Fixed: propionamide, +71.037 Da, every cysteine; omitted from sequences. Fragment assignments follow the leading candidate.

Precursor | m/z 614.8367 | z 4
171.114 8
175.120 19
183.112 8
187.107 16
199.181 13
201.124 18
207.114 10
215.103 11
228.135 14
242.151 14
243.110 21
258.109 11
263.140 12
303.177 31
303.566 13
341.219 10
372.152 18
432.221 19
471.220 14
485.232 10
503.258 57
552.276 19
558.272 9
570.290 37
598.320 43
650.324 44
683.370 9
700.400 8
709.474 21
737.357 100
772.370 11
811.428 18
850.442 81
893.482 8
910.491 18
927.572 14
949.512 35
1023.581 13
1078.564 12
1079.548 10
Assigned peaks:
171.114,b2
175.120,y1
183.112,LS-H2O internal
201.124,LS internal
228.135,QV internal
242.151,LQ internal
243.110,NQ internal
258.109,QE internal
303.177,y2
341.219,VLQ internal
372.152,NQE internal
432.221,y3
471.220,b6
485.232,LNQE internal
503.258,y4
552.276,b7-H2O
570.290,b7
650.324,y5
683.370,b8
737.357,y6
811.428,b9
850.442,y7
893.482,b10-NH3
910.491,b10
949.512,y8
1023.581,b11
1078.564,y9
Peptide matches: {"LGDGAGVLQVLLNQEVLSFAEQR": "firm"}
Modified residues: none
Molecular formula: C108H178N30O35
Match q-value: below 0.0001
Organism: Bos taurus
Measured neutral mass: 2455.318 Da
Stretches of unproven order: L1-G2, D3-G6, L12-Q14

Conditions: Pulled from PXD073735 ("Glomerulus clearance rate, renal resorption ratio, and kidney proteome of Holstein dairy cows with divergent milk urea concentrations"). The sample under study is from Bos taurus. Experimental condition: strain: German Holstein; material: kidney cortex and medulla; medium: total mixed ration, 15% crude protein. Proteins were proteolysed with trypsin. For these measurements the instrument was Q Exactive HF.